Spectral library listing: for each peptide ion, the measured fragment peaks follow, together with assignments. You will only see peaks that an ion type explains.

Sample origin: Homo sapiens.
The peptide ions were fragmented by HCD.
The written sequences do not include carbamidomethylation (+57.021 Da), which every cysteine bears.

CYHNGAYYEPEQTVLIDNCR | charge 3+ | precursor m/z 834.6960
101.071 72 imm(Q)
102.055 71 imm(E)
129.066 37 internal-GA
136.075 462 imm(Y)
175.118 192 y1
199.107 76 internal-EP-CO
201.122 49 internal-TV
227.102 246 internal-EP
355.159 245 internal-PEQ
441.270 42 internal-VLID
449.189 296 y3
564.218 400 y4
664.317 148 y11-NH3++
672.826 85 y11++
677.298 691 y5
703.251 71 b6
773.376 50 y6-NH3
790.387 999 y6
798.306 65 b13-H2O++
798.802 156 b13-NH3++
810.360 48 y13-NH3++
866.321 216 b7
889.442 198 y7
990.489 227 y8
1029.377 168 b8
1118.532 169 y9
1158.428 574 b9
1247.581 75 y10
1344.631 76 y11
Match probability: 99%

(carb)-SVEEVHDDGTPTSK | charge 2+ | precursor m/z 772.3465
147.112 175 y1
212.103 305 b2-H2O
216.134 62 y2-H2O
230.113 141 b2
234.145 347 y2
241.080 57 internal-EE-H2O
259.091 187 internal-EE
358.157 65 internal-VEE
359.156 369 b3
414.235 164 y4-H2O
432.246 658 y4
470.204 59 y9-H2O++
479.218 297 y9++
488.196 439 b4
528.748 72 y10++
584.265 139 y11-H2O++
587.265 165 b5
590.315 257 y6
593.271 135 y11++
648.788 76 y12-H2O++
657.794 179 y12++
705.337 211 y7
707.323 182 y13++
724.322 146 b6
763.339 288 prec-H2O++
763.835 848 prec-NH3++
820.372 499 y8
936.375 52 b8-H2O
939.417 68 y9-H2O
954.383 72 b8
957.424 999 y9
1056.496 333 y10
1094.435 147 b10-H2O
1095.437 149 b10-H2O 13C
1112.444 207 b10
1185.533 229 y11
Match probability: 99%